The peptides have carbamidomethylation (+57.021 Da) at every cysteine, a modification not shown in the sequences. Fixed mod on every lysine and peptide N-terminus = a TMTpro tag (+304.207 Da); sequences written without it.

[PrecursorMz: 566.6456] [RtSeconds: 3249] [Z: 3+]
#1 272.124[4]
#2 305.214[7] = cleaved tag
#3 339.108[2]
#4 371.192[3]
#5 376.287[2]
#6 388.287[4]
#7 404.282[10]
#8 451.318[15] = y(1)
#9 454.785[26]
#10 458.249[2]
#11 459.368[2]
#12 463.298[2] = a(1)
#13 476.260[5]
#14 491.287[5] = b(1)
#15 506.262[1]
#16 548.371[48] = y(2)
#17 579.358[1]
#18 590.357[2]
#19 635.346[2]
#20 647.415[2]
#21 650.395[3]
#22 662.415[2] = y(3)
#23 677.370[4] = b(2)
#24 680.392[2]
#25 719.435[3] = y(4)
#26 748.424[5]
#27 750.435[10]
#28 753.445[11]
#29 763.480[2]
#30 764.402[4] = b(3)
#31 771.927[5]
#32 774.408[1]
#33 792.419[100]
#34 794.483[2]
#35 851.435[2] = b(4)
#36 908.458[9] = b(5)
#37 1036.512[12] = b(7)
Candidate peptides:
1. WWSSGAGNPK, confident, 99%
PTMs: only the fixed ones | Molecular formula: C66[13C]14H118N16[15N]4O20 | Mass error: -1.9 ppm | Share of listed intensity explained: 35% | Bonds covered: 9 of 9 | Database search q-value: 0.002 | Protein's organism: Homo sapiens | Neutral mass: 1696.915 Da | Order not shown by the fragments: none

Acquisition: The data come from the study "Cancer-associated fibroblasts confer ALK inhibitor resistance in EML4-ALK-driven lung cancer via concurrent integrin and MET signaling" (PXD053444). The sample is from Homo sapiens. Experimental condition: run type: fraction series; extract: whole proteome (no phospho-enrichment); tmt channels: vehicle (DMSO) or ALK inhibitor (AL1), monoculture or coculture with fibroblasts, 4 replicates each; fraction: 03. The protease here was trypsin. Mass spectrometer used: Q Exactive.